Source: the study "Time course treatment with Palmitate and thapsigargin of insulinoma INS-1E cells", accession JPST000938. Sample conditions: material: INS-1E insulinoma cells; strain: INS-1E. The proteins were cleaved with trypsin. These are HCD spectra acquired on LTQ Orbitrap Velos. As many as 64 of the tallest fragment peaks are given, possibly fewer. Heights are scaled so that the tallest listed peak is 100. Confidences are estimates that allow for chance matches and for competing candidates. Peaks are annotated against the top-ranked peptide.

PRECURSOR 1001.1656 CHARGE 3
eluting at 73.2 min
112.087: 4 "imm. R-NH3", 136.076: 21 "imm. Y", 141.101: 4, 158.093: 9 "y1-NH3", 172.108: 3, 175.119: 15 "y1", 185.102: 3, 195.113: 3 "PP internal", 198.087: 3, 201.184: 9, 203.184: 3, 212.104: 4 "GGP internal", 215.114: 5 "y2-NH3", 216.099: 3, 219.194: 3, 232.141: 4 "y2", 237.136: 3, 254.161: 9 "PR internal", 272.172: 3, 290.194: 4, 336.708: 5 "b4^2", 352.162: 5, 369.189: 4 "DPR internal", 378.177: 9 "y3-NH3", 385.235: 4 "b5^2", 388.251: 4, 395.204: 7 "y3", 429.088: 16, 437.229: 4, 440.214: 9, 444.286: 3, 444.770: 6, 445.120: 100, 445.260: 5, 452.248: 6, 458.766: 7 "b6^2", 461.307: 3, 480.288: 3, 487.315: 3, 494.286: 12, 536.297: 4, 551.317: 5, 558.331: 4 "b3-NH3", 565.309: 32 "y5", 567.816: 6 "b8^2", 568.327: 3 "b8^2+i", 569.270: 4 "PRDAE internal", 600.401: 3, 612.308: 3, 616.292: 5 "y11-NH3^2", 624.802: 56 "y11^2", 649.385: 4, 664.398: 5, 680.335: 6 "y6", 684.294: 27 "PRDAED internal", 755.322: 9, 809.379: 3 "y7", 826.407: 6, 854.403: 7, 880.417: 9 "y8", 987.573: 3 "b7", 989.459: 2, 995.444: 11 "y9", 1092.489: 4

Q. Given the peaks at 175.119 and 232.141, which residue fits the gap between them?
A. Peak-to-peak difference 57.022; matches glycine (G), residue mass 57.021.

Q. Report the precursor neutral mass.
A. 3000.475 Da, where the mass equals 3 times (m/z − 1.00728).

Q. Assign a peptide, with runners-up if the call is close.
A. (itraq8)-RGGPPFAFVEFEDPRDAEDAVYGR [almost certain]

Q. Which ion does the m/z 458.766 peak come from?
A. m/z 458.766 is due to b6^2, that is, the first 6 residues (RGGPPF), charge 2+.

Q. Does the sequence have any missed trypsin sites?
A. 2, on the C-terminal side of R1 and R15.

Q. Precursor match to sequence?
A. Computed m/z 1001.1630, giving +2.6 ppm error.

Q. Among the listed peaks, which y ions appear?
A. y1, y2, y3, y5, y6, y7, y8, y9 and y11.